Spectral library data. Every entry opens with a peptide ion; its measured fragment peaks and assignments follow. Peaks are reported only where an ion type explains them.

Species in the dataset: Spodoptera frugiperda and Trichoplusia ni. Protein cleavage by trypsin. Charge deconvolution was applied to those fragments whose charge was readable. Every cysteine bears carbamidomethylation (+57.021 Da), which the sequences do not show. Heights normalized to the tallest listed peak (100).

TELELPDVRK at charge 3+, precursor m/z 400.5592
129.103 15 y1-H2O
130.086 10 y1-NH3
147.113 20 y1
203.102 30 a2
213.087 4 b2-H2O
231.097 17 b2
303.215 3 y2
344.184 3 b3
517.310 16 y4
614.364 100 y5
727.443 15 y6
856.492 6 y7
Confidence: confident

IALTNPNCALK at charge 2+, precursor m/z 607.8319
129.102 7 y1-H2O
130.086 3 y1-NH3
147.113 8 y1
157.134 28 a2
185.129 42 b2
443.168 7 int(PNCA)
702.361 100 y6
816.405 53 y7
917.457 59 y8
1030.534 30 y9
1101.577 27 y10
Confidence: confident

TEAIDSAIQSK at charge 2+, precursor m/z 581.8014
129.102 5 y1-H2O
203.103 76 a2
231.098 84 b2
234.144 6 y2
302.134 58 b3
345.177 8 y3-NH3
362.204 18 y3
475.287 22 y4
546.328 8 y5
633.361 20 y6
748.382 73 y7
861.468 42 y8
932.507 100 y9
Confidence: confident

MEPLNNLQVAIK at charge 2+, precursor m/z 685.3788
129.102 2 y1-H2O
130.085 3 y1-NH3
147.113 9 y1
183.150 19 int(PL-CO)
211.145 9 int(PL)
228.133 3 int(LN)
233.095 19 a2
260.196 4 y2
261.090 14 b2
325.186 6 int(PLN)
331.234 9 y3
342.178 3 int(LNN)
358.144 1 b3
430.301 6 y4
439.230 3 int(PLNN)
552.315 5 int(PLNNL)
558.363 8 y5
671.449 7 y6
680.373 4 int(PLNNLQ)
785.491 10 y7
882.501 3 y8-NH3
899.533 47 y8
1012.619 22 y9
1092.645 8 y10-NH3
1109.669 100 y10
Confidence: confident